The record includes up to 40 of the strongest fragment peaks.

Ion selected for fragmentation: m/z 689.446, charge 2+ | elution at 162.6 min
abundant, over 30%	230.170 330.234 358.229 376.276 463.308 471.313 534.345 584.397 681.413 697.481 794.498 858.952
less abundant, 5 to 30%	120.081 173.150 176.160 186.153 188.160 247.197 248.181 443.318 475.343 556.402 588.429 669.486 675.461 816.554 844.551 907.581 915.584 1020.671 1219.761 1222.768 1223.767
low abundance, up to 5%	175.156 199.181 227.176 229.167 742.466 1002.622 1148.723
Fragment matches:
376.276	y1 +K(tmt)
463.308	y2 +S
534.345	y3 +A
681.413	y4 +F
794.498	y5 +L
907.581	y6 +L
1020.671	y7 +L
358.229	b1 +(tmt)-Q
471.313	b2 +L
584.397	b3 +L
697.481	b4 +L
844.551	b5 +F
915.584	b6 +A
1002.622	b7 +S
330.234	a1
443.318	a2
556.402	a3
669.486	a4
816.554	a5
199.181	internal-LL-CO
227.176	internal-LL
120.081	imm F
230.170	whole tag
Match: (tmt)-QLLLFASK(tmt) [secure, 99%]
Modified residues: a TMT 6/10/11-plex tag on the N-terminus and a TMT 6/10/11-plex tag on K8 | Formula: C60[13C]8H114N12[15N]2O15 | Monoisotopic mass: 1376.8797 Da | Explained intensity: 82% | Peptide ends: one end was not made by the enzyme | Stretches of unproven order: none

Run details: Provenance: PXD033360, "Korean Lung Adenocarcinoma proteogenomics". The sample was taken from Homo sapiens. Sample details: material: lung tissue; clinical group: never-smoker lung adenocarcinoma without EGFR or ALK alteration; extract: tryptic peptides, high-pH reversed-phase fraction, global proteome; fraction: 9. The peptides result from digestion with trypsin. Note that the data were acquired on Q Exactive with HCD fragmentation.